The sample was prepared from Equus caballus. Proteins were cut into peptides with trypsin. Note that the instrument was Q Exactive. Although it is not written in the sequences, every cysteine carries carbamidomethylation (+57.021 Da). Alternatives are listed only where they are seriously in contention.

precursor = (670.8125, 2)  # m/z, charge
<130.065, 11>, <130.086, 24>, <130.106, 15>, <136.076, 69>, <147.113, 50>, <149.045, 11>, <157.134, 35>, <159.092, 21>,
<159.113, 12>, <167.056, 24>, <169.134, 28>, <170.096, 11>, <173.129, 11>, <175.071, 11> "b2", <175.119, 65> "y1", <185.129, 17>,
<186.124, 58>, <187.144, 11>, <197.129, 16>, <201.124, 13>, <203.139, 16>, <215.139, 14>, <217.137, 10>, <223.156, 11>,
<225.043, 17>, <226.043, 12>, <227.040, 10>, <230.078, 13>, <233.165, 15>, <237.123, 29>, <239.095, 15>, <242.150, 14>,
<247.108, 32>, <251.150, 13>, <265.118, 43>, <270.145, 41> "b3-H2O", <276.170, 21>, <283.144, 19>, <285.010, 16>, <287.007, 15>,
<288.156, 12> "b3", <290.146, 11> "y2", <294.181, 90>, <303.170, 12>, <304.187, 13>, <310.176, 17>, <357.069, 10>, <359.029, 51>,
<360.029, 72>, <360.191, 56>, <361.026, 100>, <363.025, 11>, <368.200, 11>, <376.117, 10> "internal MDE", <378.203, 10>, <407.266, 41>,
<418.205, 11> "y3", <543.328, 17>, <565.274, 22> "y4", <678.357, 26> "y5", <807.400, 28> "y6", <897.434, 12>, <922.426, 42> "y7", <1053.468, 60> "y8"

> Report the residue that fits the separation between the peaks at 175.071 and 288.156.
A residue mass of 113.084, that of leucine or isoleucine (L/I), matches the observed gap of 113.085.

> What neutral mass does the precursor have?
1339.610 Da = 2 × (m/z − 1.00728).

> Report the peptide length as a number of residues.
Residue count: 11.

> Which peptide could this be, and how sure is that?
SSIMDELFQDR, secure